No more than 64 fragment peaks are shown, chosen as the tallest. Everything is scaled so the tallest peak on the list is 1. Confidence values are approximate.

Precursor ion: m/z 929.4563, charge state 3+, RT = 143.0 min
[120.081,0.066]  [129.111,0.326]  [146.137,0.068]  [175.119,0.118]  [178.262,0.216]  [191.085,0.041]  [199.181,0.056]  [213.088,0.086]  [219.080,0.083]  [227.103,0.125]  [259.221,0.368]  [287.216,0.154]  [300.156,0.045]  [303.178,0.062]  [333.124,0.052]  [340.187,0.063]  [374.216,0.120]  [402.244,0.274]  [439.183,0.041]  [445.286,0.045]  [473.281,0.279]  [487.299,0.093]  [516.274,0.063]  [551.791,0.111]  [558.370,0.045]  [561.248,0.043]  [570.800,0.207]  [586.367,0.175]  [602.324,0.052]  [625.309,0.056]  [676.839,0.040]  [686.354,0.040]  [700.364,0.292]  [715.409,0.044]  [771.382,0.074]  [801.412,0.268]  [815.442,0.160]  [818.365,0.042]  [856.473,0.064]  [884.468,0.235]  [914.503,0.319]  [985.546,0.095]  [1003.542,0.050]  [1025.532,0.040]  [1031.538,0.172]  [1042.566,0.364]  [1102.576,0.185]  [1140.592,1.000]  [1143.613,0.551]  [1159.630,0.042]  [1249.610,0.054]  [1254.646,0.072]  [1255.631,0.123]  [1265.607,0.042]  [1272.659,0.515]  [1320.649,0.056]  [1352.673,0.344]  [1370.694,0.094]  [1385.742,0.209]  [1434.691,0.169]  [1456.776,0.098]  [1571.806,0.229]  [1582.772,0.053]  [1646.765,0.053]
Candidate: SMADRPIIFAM[+15.9949]ANPDPEITPEEVAR 99%
Modified residues: oxidation on M11
Formula: C120H192N32O40S2
Monoisotopic mass: 2785.3415 Da
Mass error: +2.0 ppm
Matched intensity: 51%
Source protein: Malate dehydrogenase (Oxaloacetate-decarboxylating) protein (tme, Q2KD75)
Taxon: Rhizobium etli
Measured neutral mass: 2785.347 Da
Assigned peaks: y1 +R = 175.119; y6 = 700.364; y7 +T = 801.412; y8 +I = 914.503; y10 +PE = 1140.592; y10^2+ = 570.800; y11 +D = 1255.631; y12 +P = 1352.673; y12^2+ = 676.839; b2 +SM = 219.080; b5 +ADR = 561.248; b7 +PI = 771.382; b8 +I = 884.468; b9 +F = 1031.538; b9^2+ = 516.274; b10 +A = 1102.576; b10^2+ = 551.791; b11 +M[+15.9949] = 1249.610; b11^2+ = 625.309; b12 +A = 1320.649; b13 +N = 1434.691; b15 +PD = 1646.765; y9-18 = 1025.532; b13-64 = 1370.694; b15-64 = 1582.772; a2 = 191.085; a8 = 856.473; a9 = 1003.542; int PD = 213.088; int PE = 227.103; int EVA = 300.156; int M[+15.9949]AN = 333.124; int PEI = 340.187; int PDPE = 439.183; int IIFA = 445.286; imm F = 120.081

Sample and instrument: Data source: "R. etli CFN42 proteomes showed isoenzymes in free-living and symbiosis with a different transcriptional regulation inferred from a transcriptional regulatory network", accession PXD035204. Sampled organism(s): Rhizobium etli CFN 42. Recorded for this sample: strain: CFN42; material: free-living cells; setting: free-living culture; time: 6 h growth; medium: minimal medium with ammonium chloride and succinate. Proteolysis was carried out with trypsin. Data were collected with HCD fragmentation on LTQ.